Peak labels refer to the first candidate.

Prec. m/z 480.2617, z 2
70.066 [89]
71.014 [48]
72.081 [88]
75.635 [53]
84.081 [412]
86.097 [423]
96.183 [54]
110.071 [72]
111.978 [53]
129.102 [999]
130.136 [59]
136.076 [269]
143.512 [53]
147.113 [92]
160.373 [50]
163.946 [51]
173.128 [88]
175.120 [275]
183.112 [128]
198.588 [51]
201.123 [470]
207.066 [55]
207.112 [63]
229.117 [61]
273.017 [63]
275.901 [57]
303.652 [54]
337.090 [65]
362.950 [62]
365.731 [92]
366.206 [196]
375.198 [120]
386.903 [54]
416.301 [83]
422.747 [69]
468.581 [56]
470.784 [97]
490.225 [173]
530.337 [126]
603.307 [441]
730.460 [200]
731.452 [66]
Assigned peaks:
175.120,y1 +R
375.198,y3 +AE
490.225,y4 +D
603.307,y5 +I
366.206,y6(2+) +K
422.747,y7(2+) +L
229.117,b2 +DL
201.123,a2
84.081,Imm-K-NH3
86.097,Imm-L/I
Plausible peptides:
1) DLKIDAER, probability 99%
Modified residues: none; Formula: C40H70N12O15; Intensity explained: 43%; Backbone bonds with an ion: 6 of 7; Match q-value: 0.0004; Protein's organism: Bacillus atrophaeus; Measured neutral mass: 958.509 Da; Order taken from the database: A6-E7

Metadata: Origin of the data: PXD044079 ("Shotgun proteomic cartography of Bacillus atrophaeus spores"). Sample species: Bacillus atrophaeus ATCC 9372. Protease: trypsin. Tandem mass spectra were obtained on Q Exactive HF.